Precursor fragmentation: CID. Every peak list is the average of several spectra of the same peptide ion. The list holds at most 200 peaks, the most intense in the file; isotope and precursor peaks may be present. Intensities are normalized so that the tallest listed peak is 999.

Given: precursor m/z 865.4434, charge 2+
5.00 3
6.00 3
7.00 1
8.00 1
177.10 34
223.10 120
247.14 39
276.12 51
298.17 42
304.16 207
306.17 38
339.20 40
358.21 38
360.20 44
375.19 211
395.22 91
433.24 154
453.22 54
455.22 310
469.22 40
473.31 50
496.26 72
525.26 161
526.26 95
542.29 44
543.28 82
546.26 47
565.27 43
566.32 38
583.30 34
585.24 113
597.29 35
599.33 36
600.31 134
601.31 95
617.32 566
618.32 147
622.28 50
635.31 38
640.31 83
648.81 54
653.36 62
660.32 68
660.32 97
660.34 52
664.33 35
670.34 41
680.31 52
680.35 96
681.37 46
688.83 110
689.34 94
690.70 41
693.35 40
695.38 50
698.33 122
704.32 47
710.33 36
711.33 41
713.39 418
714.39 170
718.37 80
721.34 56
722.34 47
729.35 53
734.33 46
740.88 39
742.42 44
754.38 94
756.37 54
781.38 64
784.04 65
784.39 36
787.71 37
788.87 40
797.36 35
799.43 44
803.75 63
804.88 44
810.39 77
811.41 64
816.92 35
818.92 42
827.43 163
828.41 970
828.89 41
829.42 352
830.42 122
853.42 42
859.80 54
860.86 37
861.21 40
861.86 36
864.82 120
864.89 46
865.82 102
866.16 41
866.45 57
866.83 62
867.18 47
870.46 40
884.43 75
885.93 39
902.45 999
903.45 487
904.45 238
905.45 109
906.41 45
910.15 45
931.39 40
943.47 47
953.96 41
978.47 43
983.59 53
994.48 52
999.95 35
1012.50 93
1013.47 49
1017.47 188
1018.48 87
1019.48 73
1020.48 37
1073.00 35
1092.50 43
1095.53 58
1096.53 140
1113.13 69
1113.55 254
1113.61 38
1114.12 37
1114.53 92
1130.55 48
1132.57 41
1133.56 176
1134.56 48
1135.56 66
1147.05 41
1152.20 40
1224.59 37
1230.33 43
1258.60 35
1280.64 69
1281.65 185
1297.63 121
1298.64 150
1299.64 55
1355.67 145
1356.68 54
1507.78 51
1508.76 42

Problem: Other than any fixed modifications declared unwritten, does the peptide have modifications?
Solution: No reportable modification.

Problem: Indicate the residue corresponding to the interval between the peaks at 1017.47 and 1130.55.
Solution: The residue matching the gap of 113.08 is leucine or isoleucine (L/I), residue mass 113.08.

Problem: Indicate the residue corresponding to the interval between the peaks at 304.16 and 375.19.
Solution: Peak-to-peak difference 71.03; matches alanine (A), residue mass 71.04.

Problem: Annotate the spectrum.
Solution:
223.10	y2
433.24	y4
617.32	y6
718.37	y7
902.45	y9
1017.47	y10
1130.55	y11
1258.60	y12
1355.67	y13
304.16	b3
375.19	b4
600.31	b6
713.39	b7
828.41	b8
1012.50	b10
1113.55	b11
1297.63	b13
1507.78	b15
884.43	y9-H2O
1508.76	y15-NH3
695.38	b7-H2O
810.39	b8-H2O
994.48	b10-H2O
1095.53	b11-H2O
1096.53	b11-NH3
177.10	a2
247.14	internal-FV
298.17	internal-SPI
339.20	internal-PQL
358.21	internal-PIF
395.22	internal-PSPI
542.29	internal-PSPIF
601.31	b6 13C
618.32	y6 13C
714.39	b7 13C
829.42	b8 13C
830.42	b8 13C2
903.45	y9 13C
904.45	y9 13C2
905.45	y9 13C3
1018.48	y10 13C
1019.48	y10 13C2
1020.48	y10 13C3
1298.64	b13 13C
1299.64	b13 13C2
1356.68	y13 13C

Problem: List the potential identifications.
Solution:
  GFVAPQLDPSTPSPIFG (confidence 99%)

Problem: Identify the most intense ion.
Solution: At m/z 902.45: y9, corresponding to the last 9 residues (PSTPSPIFG), charge 1+.